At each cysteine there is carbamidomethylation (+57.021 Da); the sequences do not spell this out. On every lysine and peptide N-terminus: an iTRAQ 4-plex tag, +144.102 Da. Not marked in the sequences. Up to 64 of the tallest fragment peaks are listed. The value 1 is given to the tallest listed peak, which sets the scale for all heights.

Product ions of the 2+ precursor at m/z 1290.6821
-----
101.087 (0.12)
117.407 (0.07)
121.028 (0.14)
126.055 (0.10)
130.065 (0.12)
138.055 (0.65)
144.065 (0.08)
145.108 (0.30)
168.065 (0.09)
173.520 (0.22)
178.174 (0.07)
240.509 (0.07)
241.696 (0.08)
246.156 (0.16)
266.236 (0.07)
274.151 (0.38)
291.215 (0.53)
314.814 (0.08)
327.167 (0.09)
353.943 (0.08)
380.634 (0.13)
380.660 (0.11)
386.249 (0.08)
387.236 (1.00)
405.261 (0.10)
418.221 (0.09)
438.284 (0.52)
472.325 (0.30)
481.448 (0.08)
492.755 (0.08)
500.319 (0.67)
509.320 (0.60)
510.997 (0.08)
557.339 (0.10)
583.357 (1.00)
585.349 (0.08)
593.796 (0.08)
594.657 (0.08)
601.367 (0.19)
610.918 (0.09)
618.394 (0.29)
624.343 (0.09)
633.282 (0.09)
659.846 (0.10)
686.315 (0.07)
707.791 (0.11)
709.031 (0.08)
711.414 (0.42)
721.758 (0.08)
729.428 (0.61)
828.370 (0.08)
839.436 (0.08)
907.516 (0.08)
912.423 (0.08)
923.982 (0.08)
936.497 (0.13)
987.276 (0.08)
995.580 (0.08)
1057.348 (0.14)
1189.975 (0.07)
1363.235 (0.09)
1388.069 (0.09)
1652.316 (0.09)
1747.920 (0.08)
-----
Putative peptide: ELLTQPGDWTLFVPTNDAFK, probability 99%
PTMs: only the fixed ones | Precursor mass error: -0.7 ppm | Matched intensity: 58% | Backbone bonds with an ion: 11 of 19 | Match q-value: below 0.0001 | From protein: Periostin (POSTN, Q15063) | Taxon: Homo sapiens | Observed mass: 2579.350 Da | Residues the ladder does not order: P6-V13, T15-N16
Assigned peaks:
291.215 → y1+ +K
438.284 → y2+ +F
509.320 → y3+ +A
624.343 → y4+ +D
839.436 → y6+ +TN
936.497 → y7+ +P
274.151 → b1+ +E
387.236 → b2+ +L
500.319 → b3+ +L
601.367 → b4+ +T
729.428 → b5+ +Q
583.357 → b4-H2O+
711.414 → b5-H2O+
246.156 → a1+
472.325 → a3+
327.167 → internal TQP
145.108 → tag ion

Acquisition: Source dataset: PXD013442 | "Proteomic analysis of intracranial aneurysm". Sample origin: Homo sapiens. Sample conditions: material: brain vessel tissue; groups in itraq mix: control and three intracranial aneurysm subgroups (pooled). The digest was prepared with trypsin. Peptides were fragmented with HCD and the spectra were recorded on LTQ Orbitrap.